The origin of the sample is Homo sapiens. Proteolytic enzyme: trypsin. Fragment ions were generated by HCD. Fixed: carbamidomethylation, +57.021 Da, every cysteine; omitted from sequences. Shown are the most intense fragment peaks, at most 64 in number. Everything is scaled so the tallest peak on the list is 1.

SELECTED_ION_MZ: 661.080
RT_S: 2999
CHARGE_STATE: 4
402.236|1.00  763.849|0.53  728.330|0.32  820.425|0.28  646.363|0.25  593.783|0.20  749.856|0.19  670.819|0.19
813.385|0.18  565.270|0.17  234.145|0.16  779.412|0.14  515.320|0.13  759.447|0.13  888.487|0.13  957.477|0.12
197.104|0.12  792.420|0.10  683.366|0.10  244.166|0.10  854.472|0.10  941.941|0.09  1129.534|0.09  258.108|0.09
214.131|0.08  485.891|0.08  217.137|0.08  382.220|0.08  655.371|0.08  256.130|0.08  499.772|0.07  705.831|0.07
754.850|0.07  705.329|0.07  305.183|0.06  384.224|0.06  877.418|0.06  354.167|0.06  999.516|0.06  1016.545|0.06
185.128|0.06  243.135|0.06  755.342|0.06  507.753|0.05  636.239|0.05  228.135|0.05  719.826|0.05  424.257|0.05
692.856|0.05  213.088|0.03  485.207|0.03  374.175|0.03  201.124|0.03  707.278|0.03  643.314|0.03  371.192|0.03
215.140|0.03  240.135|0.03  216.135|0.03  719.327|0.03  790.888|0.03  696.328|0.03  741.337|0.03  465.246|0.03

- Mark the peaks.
  234.145 is y2 +SK, 305.183 is y3 +A, 402.236 is y4 +P, 515.320 is y5 +I, 646.363 is y6 +M, 759.447 is y7 +I, 888.487 is y8 +E, 1016.545 is y9 +Q, 214.131 is b2 +GR, 382.220 is b4 +PA, 683.366 is b7 +PGF, 820.425 is b8 +H, 957.477 is b9 +H, 507.753 is b10++ +G, 1129.534 is b11 +D, 565.270 is b11++, 593.783 is b12++ +G, 670.819 is b14++ +PG, 728.330 is b15++ +N(deam), 485.891 is b15+++, 763.849 is b16++ +A, 813.385 is b17++ +V, 877.418 is b18++ +Q, 941.941 is b19++ +E, 216.135 is y2-H2O, 384.224 is y4-H2O, 999.516 is y9-NH3, 499.772 is y9-H2O++, 197.104 is b2-NH3, 719.327 is b15-H2O++, 719.826 is b15-NH3++, 754.850 is b16-H2O++, 755.342 is b16-NH3++, 655.371 is a7, 215.140 is internal EI-CO, 228.135 is internal VQ, 243.135 is internal EI, 256.130 is internal PAS, 258.108 is internal QE, 371.192 is internal QEI, 374.175 is internal EIM

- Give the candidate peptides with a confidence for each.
  GRPAPGFHHGDGPGN(deam)AVQEIMIPASK
ID confidence: very high

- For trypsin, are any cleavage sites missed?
  None present.

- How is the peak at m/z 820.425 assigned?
  m/z 820.425 = b8; the first 8 residues (GRPAPGFH), charge 1+.